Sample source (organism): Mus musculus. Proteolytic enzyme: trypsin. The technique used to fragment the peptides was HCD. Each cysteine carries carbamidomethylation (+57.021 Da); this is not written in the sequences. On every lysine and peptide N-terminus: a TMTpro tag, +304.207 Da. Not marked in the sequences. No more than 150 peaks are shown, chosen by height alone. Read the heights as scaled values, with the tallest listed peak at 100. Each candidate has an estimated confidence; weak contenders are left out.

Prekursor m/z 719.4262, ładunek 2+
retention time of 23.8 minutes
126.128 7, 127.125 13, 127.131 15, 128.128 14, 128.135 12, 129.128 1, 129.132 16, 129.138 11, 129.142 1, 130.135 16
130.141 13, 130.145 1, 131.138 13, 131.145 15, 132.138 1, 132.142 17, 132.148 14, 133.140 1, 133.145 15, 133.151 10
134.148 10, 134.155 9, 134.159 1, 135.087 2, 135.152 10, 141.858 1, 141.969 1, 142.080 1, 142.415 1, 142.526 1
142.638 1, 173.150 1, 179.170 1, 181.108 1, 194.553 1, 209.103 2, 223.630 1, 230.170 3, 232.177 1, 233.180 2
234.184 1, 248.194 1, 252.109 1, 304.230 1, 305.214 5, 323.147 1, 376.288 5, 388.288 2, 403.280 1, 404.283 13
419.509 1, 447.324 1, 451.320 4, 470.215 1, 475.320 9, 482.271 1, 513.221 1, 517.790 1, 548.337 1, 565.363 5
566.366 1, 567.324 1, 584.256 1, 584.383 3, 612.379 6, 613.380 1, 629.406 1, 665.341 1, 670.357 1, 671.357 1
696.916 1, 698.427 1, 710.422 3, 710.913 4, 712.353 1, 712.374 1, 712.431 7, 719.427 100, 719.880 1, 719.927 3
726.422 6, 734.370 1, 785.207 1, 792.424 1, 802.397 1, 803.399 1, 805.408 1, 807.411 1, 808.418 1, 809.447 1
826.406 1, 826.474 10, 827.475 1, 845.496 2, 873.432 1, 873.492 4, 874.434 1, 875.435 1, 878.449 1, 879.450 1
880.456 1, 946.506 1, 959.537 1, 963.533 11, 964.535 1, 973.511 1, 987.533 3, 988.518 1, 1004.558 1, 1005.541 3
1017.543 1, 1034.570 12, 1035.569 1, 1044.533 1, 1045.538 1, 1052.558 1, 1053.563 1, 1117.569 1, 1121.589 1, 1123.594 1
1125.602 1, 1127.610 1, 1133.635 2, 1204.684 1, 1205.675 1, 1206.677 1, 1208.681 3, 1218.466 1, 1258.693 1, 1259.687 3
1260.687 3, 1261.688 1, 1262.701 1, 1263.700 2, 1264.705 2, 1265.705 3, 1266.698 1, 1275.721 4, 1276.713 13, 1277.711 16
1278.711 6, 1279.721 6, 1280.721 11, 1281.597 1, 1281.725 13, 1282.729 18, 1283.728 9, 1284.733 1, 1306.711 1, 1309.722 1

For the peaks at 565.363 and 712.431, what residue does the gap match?
The observed gap, 147.068, agrees with the residue mass of phenylalanine (F), 147.068.

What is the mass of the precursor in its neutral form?
Evaluating 2 × (m/z − 1.00728) gives 1436.838 Da.

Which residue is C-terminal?
It is lysine (K).

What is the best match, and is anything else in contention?
VAHNFNK
ID confidence: 99%
Alternatives: none close

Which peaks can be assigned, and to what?
126.128 tag reporter | 127.125 tag reporter | 127.131 tag reporter | 128.128 tag reporter | 128.135 tag reporter | 129.128 tag reporter | 129.132 tag reporter | 129.138 tag reporter | 129.142 tag reporter | 130.135 tag reporter | 130.141 tag reporter | 130.145 tag reporter | 131.138 tag reporter | 131.145 tag reporter | 132.138 tag reporter | 132.142 tag reporter | 132.148 tag reporter | 133.140 tag reporter | 133.145 tag reporter | 133.151 tag reporter | 134.148 tag reporter | 134.155 tag reporter | 134.159 tag reporter | 135.152 tag reporter | 181.108 int AH-CO | 209.103 int AH | 252.109 int HN | 305.214 whole tag | 323.147 int AHN | 376.288 a1 | 404.283 b1 | 447.324 a2 | 451.320 y1 | 470.215 int AHNF | 475.320 b2 | 482.271 y5^2 | 513.221 int HNFN | 517.790 y6^2 | 548.337 y2-NH3 | 565.363 y2 | 566.366 y2 isotope | 584.383 a3 | 612.379 b3 | 613.380 b3 isotope | 698.427 a4 | 710.422 p-H2O^2 | 710.913 p-NH3^2 | 712.431 y3 | 719.427 p^2 | 719.927 p^2 isotope | 726.422 b4 | 809.447 y4-NH3 | 826.474 y4 | 827.475 y4 isotope | 845.496 a5 | 873.492 b5 | 946.506 y5-NH3 | 959.537 a6 | 963.533 y5 | 964.535 y5 isotope | 987.533 b6 | 1017.543 y6-NH3 | 1034.570 y6 | 1035.569 y6 isotope